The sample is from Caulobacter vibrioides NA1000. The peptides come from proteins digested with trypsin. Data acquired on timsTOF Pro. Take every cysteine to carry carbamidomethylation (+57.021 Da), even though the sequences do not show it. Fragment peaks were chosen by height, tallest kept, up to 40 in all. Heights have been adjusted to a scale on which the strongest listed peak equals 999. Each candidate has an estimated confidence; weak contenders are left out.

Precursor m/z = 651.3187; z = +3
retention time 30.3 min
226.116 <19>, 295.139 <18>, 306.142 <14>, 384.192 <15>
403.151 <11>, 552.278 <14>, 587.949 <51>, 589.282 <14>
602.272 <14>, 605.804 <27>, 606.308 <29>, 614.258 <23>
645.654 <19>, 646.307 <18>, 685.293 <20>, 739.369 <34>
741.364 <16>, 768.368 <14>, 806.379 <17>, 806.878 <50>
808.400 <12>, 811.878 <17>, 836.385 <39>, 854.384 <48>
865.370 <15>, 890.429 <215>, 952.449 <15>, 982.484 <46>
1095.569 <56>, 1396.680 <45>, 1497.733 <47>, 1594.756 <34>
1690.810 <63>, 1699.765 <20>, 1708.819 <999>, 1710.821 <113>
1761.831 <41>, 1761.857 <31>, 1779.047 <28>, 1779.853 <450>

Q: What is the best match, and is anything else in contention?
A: ATAPNTWDLKDSEAYAAK
How sure: confident, 99%

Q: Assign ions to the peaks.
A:
226.116	b3-H2O
605.804	y11++
606.308	y11++ isotope
614.258	internal-PNTWD
645.654	prec-NH3+++
739.369	y7
806.379	y14++
836.385	y8-H2O
854.384	y8
890.429	y16++
952.449	b9-H2O
982.484	y9
1095.569	y10
1396.680	y12
1497.733	y13
1594.756	y14-NH3
1690.810	y15-H2O
1708.819	y15
1761.857	y16-H2O
1779.853	y16

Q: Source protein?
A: Lipoprotein (CCNA_01445, A0A0H3C6J5), residues 89 to 106.

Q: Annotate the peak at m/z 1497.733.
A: What appears at m/z 1497.733 is y13, namely the last 13 residues (TWDLKDSEAYAAK), charge 1+.

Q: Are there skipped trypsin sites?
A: 1 altogether: after K10.

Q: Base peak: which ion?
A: The peak at m/z 1708.819 belongs to y15, i.e. the last 15 residues (PNTWDLKDSEAYAAK), charge 1+.